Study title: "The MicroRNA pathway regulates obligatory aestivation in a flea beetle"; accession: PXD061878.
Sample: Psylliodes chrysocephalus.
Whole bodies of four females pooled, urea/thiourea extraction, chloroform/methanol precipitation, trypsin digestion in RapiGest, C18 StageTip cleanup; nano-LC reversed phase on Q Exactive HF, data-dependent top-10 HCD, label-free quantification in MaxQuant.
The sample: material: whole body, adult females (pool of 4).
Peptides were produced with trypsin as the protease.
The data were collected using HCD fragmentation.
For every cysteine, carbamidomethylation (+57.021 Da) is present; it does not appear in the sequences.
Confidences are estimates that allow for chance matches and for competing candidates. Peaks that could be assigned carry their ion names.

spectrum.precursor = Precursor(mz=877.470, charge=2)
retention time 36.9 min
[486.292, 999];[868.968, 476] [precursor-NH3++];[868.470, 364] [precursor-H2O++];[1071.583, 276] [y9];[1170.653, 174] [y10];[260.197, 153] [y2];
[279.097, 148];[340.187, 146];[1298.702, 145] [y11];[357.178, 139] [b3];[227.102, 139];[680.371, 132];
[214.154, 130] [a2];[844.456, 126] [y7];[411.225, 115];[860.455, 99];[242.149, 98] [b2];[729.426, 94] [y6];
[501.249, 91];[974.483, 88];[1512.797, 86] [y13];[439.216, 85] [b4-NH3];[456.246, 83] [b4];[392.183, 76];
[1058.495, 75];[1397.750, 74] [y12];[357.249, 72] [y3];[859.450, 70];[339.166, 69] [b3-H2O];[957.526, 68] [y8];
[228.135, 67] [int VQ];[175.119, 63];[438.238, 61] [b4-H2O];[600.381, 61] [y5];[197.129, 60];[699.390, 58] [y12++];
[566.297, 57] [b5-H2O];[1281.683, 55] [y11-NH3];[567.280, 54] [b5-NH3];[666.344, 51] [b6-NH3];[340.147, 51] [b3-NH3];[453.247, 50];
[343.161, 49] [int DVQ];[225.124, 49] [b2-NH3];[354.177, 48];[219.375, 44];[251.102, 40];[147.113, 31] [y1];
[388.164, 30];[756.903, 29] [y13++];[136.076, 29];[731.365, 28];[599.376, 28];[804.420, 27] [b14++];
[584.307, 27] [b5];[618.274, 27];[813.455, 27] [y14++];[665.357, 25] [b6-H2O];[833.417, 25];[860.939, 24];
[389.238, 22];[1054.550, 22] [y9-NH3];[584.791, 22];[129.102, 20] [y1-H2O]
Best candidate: QLDVQVNIDESRPLK
Conf.: 0.90
Competing matches: n/a
Mods: none
Elemental formula: C75H128N22O26
Theoretical neutral mass: 1752.9370 Da
Intensity explained: 57%
Backbone bonds with an ion: 13 of 14
Protein match: Inter-alpha-trypsin inhibitor heavy chain H4-like (PSYICH_LOCUS13142, A0A9P0D8H6)
Location: 194-208
Measured neutral mass: 1752.925 Da
Residues whose order the peaks leave open: S11-R12